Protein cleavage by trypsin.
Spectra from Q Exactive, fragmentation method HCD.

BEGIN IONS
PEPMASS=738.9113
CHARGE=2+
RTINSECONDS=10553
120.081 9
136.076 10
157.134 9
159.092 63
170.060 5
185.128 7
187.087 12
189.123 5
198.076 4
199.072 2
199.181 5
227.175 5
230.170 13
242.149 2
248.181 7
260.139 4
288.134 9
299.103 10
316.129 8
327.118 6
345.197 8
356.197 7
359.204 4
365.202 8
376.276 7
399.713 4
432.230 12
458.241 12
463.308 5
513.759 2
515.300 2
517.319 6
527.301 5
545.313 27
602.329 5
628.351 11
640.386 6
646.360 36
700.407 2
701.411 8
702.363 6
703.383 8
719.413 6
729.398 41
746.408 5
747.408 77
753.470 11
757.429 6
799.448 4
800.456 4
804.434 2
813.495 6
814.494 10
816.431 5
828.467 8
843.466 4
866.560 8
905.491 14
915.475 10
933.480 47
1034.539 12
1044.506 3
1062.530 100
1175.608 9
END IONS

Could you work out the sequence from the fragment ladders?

With a charge of 2+, the precursor at m/z 738.9113 amounts to 1475.808 Da as a neutral molecule.

b series, reading in from the N-terminus, initial value a proton (1.007):
b1 345.197: +344.190 = D with the terminal +229.16
b2 432.230: +87.033 = S
b3 545.313: +113.083 = L/I
b4 646.360: +101.047 = T
b5 747.408: +101.048 = T
b6 933.480: +186.072 = W
b7 1062.530: +129.050 = E
b8 1175.608: +113.078 = L/I
Going from the last b ion to the whole peptide (MH+ minus water): 283.20 = residues not identified by this step

Partial sequence: [TMT6plex]-DSLTTWEL<gap 283.20>. Read L as L or I.

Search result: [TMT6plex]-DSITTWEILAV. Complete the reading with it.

283.20 Da is LAV, whose residues add up to 283.190.
Its calculated mass is 1475.807 Da, and the precursor gives 1475.808.

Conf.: 0.99
Explained peaks: 157.134: int(LA-CO), 159.092: imm(W), 185.128: int(LA), 189.123: y2, 199.181: int(IL-CO), 227.175: int(IL), 230.170: whole tag, 260.139: int(TW-CO), 288.134: int(TW), 316.129: int(WE), 345.197: b1, 432.230: b2, 517.319: a3, 527.301: b3-H2O, 545.313: b3, 628.351: b4-H2O, 646.360: b4, 719.413: a5, 729.398: b5-H2O, 747.408: b5, 905.491: a6, 915.475: b6-H2O, 933.480: b6, 1034.539: a7, 1062.530: b7, 1175.608: b8